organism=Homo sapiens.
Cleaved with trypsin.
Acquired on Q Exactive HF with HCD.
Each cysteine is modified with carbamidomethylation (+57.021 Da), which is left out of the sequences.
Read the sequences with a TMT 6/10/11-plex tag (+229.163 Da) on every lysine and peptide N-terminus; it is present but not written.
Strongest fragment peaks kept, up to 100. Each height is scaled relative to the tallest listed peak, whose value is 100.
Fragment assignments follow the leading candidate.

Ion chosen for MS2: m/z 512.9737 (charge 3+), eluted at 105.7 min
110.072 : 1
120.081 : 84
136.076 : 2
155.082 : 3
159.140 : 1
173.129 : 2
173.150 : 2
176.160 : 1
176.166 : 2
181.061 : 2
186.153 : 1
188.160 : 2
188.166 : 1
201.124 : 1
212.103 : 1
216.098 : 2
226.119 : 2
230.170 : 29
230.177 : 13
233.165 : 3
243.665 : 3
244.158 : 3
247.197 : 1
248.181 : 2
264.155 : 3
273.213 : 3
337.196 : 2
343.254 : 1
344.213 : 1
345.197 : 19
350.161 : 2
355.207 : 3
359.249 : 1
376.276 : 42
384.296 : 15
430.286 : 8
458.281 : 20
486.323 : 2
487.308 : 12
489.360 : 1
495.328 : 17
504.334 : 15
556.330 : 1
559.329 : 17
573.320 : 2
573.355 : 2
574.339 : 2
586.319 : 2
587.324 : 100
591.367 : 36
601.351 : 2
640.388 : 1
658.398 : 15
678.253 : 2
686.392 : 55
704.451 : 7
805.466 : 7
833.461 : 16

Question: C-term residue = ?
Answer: K, lysine.

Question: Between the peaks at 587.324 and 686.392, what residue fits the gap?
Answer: They sit 99.068 apart, and that matches valine (V) (residue mass 99.068).

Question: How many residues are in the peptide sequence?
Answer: It contains 9 residues.

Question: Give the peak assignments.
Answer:
y1 +K	376.276
y2 +Q	504.334
y3 +S	591.367
y4 +L	704.451
b1 +D	345.197
b2 +L	458.281
b3 +E	587.324
b4 +V	686.392
b5 +F	833.461
y1-NH3	359.249
y2-H2O	486.323
y2-NH3	487.308
y2-NH3 2+	244.158
y3-H2O	573.355
y3-NH3	574.339
y4-NH3 2+	344.213
a2	430.286
a3	559.329
a4	658.398
a5	805.466
LS-CO internal	173.129
LS internal	201.124
SQ internal	216.098
imm. F	120.081
whole tag	230.170

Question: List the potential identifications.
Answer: DLEVFLSQK
Confidence: 99%
Runners-up: none

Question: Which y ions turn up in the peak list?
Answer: y1, y2, y3 and y4.